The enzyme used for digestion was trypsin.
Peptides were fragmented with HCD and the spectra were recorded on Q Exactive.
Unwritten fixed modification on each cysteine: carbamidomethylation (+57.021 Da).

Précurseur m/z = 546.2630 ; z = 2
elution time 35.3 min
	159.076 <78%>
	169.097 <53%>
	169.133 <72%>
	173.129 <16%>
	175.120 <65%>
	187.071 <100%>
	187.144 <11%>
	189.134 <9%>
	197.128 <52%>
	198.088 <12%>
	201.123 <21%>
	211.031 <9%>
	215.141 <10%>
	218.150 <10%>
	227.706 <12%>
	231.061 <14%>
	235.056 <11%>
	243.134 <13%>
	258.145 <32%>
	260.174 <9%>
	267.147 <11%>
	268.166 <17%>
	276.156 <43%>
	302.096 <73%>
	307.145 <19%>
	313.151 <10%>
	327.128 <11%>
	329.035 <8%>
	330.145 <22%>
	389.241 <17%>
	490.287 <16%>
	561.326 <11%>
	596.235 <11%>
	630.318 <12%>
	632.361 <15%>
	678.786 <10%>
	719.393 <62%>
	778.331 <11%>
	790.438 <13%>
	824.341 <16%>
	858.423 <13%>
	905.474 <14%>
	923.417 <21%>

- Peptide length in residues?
  Residues: 11.

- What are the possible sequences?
  ADDASAATIEK
Estimated probability: 0.99
Other contenders: n/a

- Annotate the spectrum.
  m/z 159.076: a2
m/z 187.071: b2
m/z 187.144: int. TI-CO
m/z 197.128: int. TI-H2O
m/z 215.141: int. TI
m/z 231.061: int. DD
m/z 243.134: int. IE
m/z 258.145: y2-H2O
m/z 276.156: y2
m/z 302.096: b3
m/z 389.241: y3
m/z 490.287: y4
m/z 561.326: y5
m/z 632.361: y6
m/z 719.393: y7
m/z 790.438: y8

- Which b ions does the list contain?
  b2 and b3.